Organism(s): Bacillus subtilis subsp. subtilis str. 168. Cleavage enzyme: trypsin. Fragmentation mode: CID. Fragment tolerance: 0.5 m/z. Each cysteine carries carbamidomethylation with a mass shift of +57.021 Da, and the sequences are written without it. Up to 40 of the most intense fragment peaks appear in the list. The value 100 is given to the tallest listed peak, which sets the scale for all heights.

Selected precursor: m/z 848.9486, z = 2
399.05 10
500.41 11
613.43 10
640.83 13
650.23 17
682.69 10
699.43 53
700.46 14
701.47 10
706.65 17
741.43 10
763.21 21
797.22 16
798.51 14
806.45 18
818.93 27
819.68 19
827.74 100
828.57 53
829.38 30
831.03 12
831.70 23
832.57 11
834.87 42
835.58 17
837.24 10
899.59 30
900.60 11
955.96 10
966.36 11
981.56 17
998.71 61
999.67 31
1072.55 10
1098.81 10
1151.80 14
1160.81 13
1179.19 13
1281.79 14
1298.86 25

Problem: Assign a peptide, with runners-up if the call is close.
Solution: (carb)-EIISNVVASQIESHK
Confidence in the match: probable

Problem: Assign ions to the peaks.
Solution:
y9 998.71
y7 828.57
b6 699.43
y9 isotope 999.67
y8 899.59
y7 isotope 829.38
y12 1298.86
y14++ 763.21
y13++ 706.65
y9-NH3 981.56
y12++ 650.23
b6 isotope 700.46
y12-NH3 1281.79
b7 798.51
y8 isotope 900.60
y4 500.41
y6 741.43
y5 613.43

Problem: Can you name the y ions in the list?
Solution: y4, y5, y6, y7, y8, y9, y12, y13 and y14.

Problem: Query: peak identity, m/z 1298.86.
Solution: At m/z 1298.86 the ion is y12, which denotes the last 12 residues (SNVVASQIESHK), charge 1+.

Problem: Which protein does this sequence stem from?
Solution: tRNA N6-adenosine threonylcarbamoyltransferase (tsaD, O05518), residues 29 to 43.

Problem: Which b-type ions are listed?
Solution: b6 and b7.